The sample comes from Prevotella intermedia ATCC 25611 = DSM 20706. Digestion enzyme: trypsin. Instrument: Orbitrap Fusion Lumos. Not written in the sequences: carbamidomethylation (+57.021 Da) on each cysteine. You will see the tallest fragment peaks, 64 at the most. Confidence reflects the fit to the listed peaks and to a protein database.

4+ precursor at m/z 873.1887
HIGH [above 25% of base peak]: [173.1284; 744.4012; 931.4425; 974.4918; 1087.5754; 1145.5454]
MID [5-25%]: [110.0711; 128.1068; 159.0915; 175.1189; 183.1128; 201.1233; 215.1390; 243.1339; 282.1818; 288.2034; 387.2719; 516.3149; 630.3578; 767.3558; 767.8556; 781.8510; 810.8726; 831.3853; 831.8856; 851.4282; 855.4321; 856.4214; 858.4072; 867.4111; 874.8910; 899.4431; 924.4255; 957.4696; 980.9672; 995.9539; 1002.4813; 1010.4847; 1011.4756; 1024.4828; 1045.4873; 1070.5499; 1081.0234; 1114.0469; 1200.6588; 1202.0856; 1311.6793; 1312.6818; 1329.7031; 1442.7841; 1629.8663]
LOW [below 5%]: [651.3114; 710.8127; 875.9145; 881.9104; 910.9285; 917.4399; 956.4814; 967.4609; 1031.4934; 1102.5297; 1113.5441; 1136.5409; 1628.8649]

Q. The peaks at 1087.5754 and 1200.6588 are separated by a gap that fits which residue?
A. A difference of 113.0834 is observed; it matches leucine or isoleucine (L/I), residue mass 113.0841.

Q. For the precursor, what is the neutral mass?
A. Take the m/z, subtract 1.00728, multiply what remains by 4, and you get 3488.726 Da.

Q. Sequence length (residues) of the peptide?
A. Residue count: 30.

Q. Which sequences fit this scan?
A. VTVGEVEHPM[+15.9949]TEAHSIQWIELITENNEVLR - 99%

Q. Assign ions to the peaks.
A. 110.0711 is immonium H, 159.0915 is immonium W, 173.1284 is a2, 175.1189 is y1, 183.1128 is b2-H2O, 201.1233 is b2, 215.1390 is internal IT, 243.1339 is internal IE, 282.1818 is b3-H2O, 288.2034 is y2, 387.2719 is y3, 516.3149 is y4, 630.3578 is y5, 744.4012 is y6, 767.3558 is b14^2, 767.8556 is b14^2 13C, 810.8726 is b15^2, 851.4282 is b8, 855.4321 is y7-H2O, 856.4214 is y7-NH3, 858.4072 is b16-H2O^2, 867.4111 is b16^2, 931.4425 is b17^2, 956.4814 is y8-H2O, 957.4696 is y8-NH3, 974.4918 is y8, 1024.4828 is b18^2, 1070.5499 is y9-NH3, 1081.0234 is b19^2, 1087.5754 is y9, 1136.5409 is b20-H2O^2, 1145.5454 is b20^2, 1200.6588 is y10, 1202.0856 is b21^2, 1312.6818 is y11-NH3, 1329.7031 is y11, 1442.7841 is y12, 1628.8649 is y13, 1629.8663 is y13 13C